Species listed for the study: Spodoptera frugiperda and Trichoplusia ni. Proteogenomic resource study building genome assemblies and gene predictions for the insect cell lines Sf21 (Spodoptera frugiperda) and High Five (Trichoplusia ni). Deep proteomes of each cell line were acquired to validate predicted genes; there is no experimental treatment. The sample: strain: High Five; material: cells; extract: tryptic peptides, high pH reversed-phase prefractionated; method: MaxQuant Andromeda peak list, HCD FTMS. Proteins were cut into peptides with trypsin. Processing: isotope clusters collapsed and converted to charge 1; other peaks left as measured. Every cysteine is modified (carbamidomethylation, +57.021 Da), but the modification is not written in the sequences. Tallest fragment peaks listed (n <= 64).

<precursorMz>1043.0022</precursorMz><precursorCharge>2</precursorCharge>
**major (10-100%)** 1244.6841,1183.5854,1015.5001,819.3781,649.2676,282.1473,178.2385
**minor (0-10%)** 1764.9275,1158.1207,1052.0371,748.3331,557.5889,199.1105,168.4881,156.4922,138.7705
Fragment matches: 649.2676 y5, 748.3331 y6 +V, 819.3781 y7 +A, 1015.5001 y9 +PV, 1183.5854 y11 +PA
Proposed peptides:
1. SVPTTSNNTPAPVAVEEDEK (prob. 90%)
Chemical formula: C87H141N23O36
Mass error: -0.5 ppm
Share of listed intensity explained: 61%
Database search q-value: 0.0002
Protein match: Pre-mRNA cleavage complex 2 protein Pcf11 isoform X1 (LOC113502975, A0A7E5WIE8)
Position in protein: 181-200
Protein's organism: Trichoplusia ni
Observed mass: 2083.990 Da